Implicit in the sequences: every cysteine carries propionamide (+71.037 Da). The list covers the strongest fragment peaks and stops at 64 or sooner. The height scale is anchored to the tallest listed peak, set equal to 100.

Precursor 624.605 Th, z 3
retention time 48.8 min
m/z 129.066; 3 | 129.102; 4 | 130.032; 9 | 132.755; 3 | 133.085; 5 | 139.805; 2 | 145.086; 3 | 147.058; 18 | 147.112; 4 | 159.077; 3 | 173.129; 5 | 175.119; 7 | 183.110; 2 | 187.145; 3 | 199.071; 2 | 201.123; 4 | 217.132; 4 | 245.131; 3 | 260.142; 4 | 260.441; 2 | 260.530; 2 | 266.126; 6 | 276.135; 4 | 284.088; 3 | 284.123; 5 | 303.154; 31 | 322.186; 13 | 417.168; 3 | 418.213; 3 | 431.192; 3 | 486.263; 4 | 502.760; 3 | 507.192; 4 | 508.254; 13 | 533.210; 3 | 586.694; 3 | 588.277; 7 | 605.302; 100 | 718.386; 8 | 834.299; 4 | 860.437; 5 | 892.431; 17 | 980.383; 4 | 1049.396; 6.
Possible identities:
* QFTCENGECIPGEFR (confident)
Mods: only the fixed ones; Elemental formula: C79H118N22O27S2; Monoisotopic mass: 1870.7978 Da; Explained intensity: 63%; Precursor neutral mass: 1870.793 Da
Matched peaks:
175.12,y1
276.14,b2
284.12,int(PGE)
303.15,y5++
322.19,y2
431.19,int(PGEF)
508.25,y4
533.21,b4-H2O
588.28,y5-NH3
605.30,y5
718.39,y6
834.30,b7-NH3
892.43,y7
980.38,b8

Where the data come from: Sampled organism(s): Bos taurus. The digest was prepared with trypsin. For these measurements the instrument was Q Exactive HF.